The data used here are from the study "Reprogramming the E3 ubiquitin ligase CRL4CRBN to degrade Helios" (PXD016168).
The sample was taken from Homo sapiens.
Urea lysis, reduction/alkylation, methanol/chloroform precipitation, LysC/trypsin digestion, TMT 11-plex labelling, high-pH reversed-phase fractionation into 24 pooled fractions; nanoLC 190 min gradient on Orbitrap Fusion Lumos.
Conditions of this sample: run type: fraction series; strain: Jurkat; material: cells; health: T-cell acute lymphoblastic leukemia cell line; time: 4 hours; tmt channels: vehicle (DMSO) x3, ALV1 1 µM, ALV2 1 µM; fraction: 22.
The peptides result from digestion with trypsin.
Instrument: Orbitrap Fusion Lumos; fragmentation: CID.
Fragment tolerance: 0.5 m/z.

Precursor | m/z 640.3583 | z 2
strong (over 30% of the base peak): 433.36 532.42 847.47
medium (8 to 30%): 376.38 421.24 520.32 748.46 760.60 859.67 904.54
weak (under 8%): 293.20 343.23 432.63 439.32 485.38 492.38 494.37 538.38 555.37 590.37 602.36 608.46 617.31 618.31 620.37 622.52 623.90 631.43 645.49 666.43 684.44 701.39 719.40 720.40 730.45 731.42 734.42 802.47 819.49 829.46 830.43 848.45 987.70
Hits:
1) YEQVDLVGK[TMT6plex] | 99%
Modified residues: a TMT 6/10/11-plex tag on K9
Monoisotopic mass: 1278.7023 Da
Explained intensity: 92%
Cleavages seen: 7 of 8
Source protein: ATP-dependent RNA helicase DDX50 (DDX50, Q9BQ39)
Measured neutral mass: 1278.702 Da
Annotation:
| m/z | ion |
|---|---|
| 376.38 | y(1)+ +K[TMT6plex] |
| 433.36 | y(2)+ +G |
| 532.42 | y(3)+ +V |
| 645.49 | y(4)+ +L |
| 760.60 | y(5)+ +D |
| 859.67 | y(6)+ +V |
| 987.70 | y(7)+ +Q |
| 494.37 | y(7)++ |
| 293.20 | b(2)+ +YE |
| 421.24 | b(3)+ +Q |
| 520.32 | b(4)+ +V |
| 748.46 | b(6)+ +DL |
| 847.47 | b(7)+ +V |
| 904.54 | b(8)+ +G |
| 485.38 | y(7)-H2O++ |
| 617.31 | b(5)-H2O+ |
| 730.45 | b(6)-H2O+ |
| 731.42 | b(6)-NH3+ |
| 829.46 | b(7)-H2O+ |
| 830.43 | b(7)-NH3+ |
| 492.38 | a(4)+ |
| 819.49 | a(7)+ |
| 631.43 | p-H2O++ |
| 848.45 | b(7)+ M+1 |